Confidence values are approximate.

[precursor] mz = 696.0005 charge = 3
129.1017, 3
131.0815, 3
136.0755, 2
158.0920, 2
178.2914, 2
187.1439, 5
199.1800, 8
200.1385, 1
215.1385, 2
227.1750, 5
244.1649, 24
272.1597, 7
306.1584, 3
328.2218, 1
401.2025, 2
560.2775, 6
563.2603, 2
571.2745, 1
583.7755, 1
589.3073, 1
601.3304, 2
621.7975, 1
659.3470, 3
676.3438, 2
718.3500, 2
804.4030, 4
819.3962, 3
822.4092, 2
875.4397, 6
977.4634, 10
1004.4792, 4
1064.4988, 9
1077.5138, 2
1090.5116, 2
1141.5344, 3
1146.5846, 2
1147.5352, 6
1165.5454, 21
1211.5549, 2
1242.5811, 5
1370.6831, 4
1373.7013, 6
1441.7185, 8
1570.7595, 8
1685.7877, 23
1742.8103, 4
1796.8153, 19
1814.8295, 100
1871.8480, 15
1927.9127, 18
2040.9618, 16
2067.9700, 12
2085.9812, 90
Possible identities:
* (+57.02)-TLEDEAKTHEAQIQEMR (70%)
* TLE(+57.02)DEAKTHEAQIQEMR (10%)
* another sequence or form (20%)
From protein: Myosin-9 (Myh9, Q8VDD5)
Peak identities (top candidate): 306.1584 y2, 563.2603 y4, 676.3438 y5, 804.4030 y6, 875.4397 y7, 1004.4792 y8, 1141.5344 y9, 571.2745 y9 2+, 1242.5811 y10, 621.7975 y10 2+, 1370.6831 y11, 1441.7185 y12, 1570.7595 y13, 1685.7877 y14, 1814.8295 y15, 1927.9127 y16, 272.1597 b2, 401.2025 b3, 1211.5549 b10, 158.0920 y1-NH3, 1796.8153 y15-H2O, 1064.4988 b9-H2O, 131.0815 a1, 244.1649 a2, 2085.9812 parent, 200.1385 internal AK

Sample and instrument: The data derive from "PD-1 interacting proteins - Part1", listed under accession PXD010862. Material from Mus musculus was analysed. The study identifies proteins interacting with the coinhibitory receptor PD-1 in primary mouse CD4+ effector T cells by affinity purification of endogenously Twin-Strep-tagged PD-1 followed by mass spectrometry. Cells from PD-1-OST knock-in mice and from wild-type control mice were left unstimulated or treated with pervanadate for 2, 5 or 15 min, in three independent biological replicates. The sample: material: CD4+ effector T cells; extract: Strep-Tactin affinity purification of PD-1 complexes. Proteins were subjected to digestion with trypsin. The spectra were recorded on Orbitrap Fusion Lumos. Note that fragments of known charge are reported as if singly charged.